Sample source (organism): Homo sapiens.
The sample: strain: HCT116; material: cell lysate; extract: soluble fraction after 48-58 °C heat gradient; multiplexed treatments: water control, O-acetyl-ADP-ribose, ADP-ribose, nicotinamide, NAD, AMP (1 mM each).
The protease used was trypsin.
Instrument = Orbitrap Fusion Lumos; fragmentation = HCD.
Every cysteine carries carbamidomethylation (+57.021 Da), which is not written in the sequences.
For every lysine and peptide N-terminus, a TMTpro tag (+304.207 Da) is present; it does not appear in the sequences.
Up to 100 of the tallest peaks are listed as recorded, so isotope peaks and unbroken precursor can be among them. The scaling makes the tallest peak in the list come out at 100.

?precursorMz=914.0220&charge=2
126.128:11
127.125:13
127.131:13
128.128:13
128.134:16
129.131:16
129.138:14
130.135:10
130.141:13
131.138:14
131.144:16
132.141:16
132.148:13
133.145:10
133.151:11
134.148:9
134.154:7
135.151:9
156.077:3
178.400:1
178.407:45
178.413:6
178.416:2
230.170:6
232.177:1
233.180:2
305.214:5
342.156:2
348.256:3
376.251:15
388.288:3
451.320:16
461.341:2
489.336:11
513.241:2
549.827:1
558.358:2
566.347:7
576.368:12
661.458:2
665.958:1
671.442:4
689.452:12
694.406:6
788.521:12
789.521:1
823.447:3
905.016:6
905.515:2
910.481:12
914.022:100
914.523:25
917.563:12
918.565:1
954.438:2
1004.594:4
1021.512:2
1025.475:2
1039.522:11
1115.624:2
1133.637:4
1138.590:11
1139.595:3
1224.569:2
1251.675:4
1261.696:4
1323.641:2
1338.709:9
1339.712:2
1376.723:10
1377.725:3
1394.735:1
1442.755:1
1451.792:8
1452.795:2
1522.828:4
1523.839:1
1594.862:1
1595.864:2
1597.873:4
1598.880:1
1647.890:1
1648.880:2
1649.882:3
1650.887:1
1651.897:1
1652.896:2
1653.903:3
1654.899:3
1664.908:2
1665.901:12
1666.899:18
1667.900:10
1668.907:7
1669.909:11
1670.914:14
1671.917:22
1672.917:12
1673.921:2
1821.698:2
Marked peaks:
mz,ion
914.022,prec++
914.523,prec++ isotope
451.320,y_1+
132.141,reporter
131.144,reporter
128.134,reporter
129.131,reporter
376.251,b_1+
131.138,reporter
129.138,reporter
127.131,reporter
130.141,reporter
127.125,reporter
128.128,reporter
132.148,reporter
689.452,b_4+
910.481,y_5+
917.563,b_6+
788.521,b_5+
576.368,b_3+
1138.590,y_7+
489.336,b_2+
133.151,reporter
126.128,reporter
1039.522,y_6+
133.145,reporter
130.135,reporter
1376.723,b_10+
134.148,reporter
135.151,reporter
1338.709,y_9+
1451.792,y_10+
134.154,reporter
566.347,y_2+
905.016,prec-H2O++
694.406,y_3+
305.214,tag ion
1133.637,b_8+
671.442,b_4-H2O+
1004.594,b_7+
1251.675,y_8+
1261.696,b_9+
823.447,y_4+
348.256,a_1+
1377.725,b_10+ isotope
1139.595,y_7+ isotope
905.515,prec-H2O++ isotope
661.458,a_4+
558.358,b_3-H2O+
1115.624,b_8-H2O+
1339.712,y_9+ isotope
1452.795,y_10+ isotope
1021.512,y_6-H2O+
461.341,a_2+
789.521,b_5+ isotope
918.565,b_6+ isotope
Proposed peptides:
1) ALSIVESEQDK: 99%
Molecular formula: C67[13C]14H137N15[15N]4O27
Theoretical neutral mass: 1826.0282 Da
Bonds covered: 10 of 10
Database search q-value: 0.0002
From protein: Superkiller complex protein 3 (SKIC3, Q6PGP7)
Residues: 1077-1087
Order not fixed by the main ion series: none